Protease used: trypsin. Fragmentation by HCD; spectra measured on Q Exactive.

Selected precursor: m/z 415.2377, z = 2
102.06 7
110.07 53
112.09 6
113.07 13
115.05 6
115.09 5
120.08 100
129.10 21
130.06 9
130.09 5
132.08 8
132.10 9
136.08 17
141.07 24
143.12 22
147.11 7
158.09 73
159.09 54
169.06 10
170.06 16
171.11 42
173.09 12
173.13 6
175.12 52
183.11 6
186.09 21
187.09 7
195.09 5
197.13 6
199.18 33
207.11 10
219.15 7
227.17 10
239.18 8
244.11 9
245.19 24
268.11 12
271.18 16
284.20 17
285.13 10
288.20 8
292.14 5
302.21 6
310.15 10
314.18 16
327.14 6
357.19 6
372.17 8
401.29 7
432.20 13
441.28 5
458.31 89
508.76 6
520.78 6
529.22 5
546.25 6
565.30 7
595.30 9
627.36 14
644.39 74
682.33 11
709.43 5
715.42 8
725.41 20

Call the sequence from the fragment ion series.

The precursor's neutral mass is 828.461 Da, given m/z 415.2377 and charge 2+.

y fragments, read from the C-terminus, starting with one water and one proton (19.018):
y1 175.12: +156.10 = R
y2 288.20: +113.08 = L/I
y3 401.29: +113.09 = L/I
y4 458.31: +57.02 = G
y5 644.39: +186.08 = W
y6 715.42: +71.03 = A
From the end of the y ladder to the whole peptide (MH+): 114.05 = N

Reading from the N-terminal end, the b series starts at a proton (1.007):
b2 186.09: +185.08 = possibly A + N, or G + Q
b3 372.17: +186.08 = W

The peptide NAWGILR is the match, with a theoretical mass of 828.461 Da. Note that the steps do not separate L from I.

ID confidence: confident
Peaks accounted for: 112.09 = imm R-NH3, 143.12 = int. GI-CO, 158.09 = a2, 159.09 = imm W, 169.06 = b2-NH3, 171.11 = int. GI, 175.12 = y1, 186.09 = b2, 199.18 = int. IL-CO, 227.17 = int. IL, 244.11 = int. WG, 271.18 = y2-NH3, 284.20 = int. GIL, 288.20 = y2, 314.18 = y5-NH3 2+, 357.19 = int. WGI, 372.17 = b3, 401.29 = y3, 441.28 = y4-NH3, 458.31 = y4, 627.36 = y5-NH3, 644.39 = y5, 715.42 = y6